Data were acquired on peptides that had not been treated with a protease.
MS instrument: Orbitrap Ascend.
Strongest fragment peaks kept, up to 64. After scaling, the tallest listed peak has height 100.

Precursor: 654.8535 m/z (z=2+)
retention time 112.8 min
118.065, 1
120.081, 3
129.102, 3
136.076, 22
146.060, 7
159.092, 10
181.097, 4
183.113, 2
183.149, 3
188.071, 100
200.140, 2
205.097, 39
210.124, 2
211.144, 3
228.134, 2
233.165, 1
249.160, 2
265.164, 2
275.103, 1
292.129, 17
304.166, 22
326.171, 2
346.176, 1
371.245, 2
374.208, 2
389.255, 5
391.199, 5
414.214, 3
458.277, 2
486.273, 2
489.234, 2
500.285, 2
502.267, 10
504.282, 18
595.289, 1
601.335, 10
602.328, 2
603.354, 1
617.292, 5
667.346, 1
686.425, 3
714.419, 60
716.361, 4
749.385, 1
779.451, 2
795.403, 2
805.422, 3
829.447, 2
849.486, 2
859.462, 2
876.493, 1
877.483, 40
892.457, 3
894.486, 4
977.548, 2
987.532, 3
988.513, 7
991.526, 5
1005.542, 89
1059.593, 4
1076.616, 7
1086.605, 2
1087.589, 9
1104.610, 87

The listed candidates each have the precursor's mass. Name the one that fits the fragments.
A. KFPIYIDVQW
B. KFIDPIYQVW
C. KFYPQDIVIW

B, that is, KFIDPIYQVW. Ion matches (b and y): 3 for A, 11 for B and 4 for C.

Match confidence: confident, 99%
Marked peaks: 205.097 -> y(1) | 304.166 -> y(2) | 595.289 -> y(4) | 805.422 -> y(6) | 389.255 -> b(3) | 504.282 -> b(4) | 601.335 -> b(5) | 714.419 -> b(6) | 877.483 -> b(7) | 1005.542 -> b(8) | 1104.610 -> b(9) | 414.214 -> y(3)-H2O | 371.245 -> b(3)-H2O | 486.273 -> b(4)-H2O | 987.532 -> b(8)-H2O | 988.513 -> b(8)-NH3 | 1086.605 -> b(9)-H2O | 1087.589 -> b(9)-NH3 | 686.425 -> a(6) | 849.486 -> a(7) | 977.548 -> a(8) | 1076.616 -> a(9) | 183.149 -> int(PI-CO) | 200.140 -> int(QV-CO) | 211.144 -> int(PI) | 228.134 -> int(QV) | 292.129 -> int(YQ) | 326.171 -> int(IDP) | 374.208 -> int(PIY) | 391.199 -> int(YQV) | 489.234 -> int(DPIY) | 502.267 -> int(PIYQ) | 120.081 -> immonium F | 136.076 -> immonium Y | 159.092 -> immonium W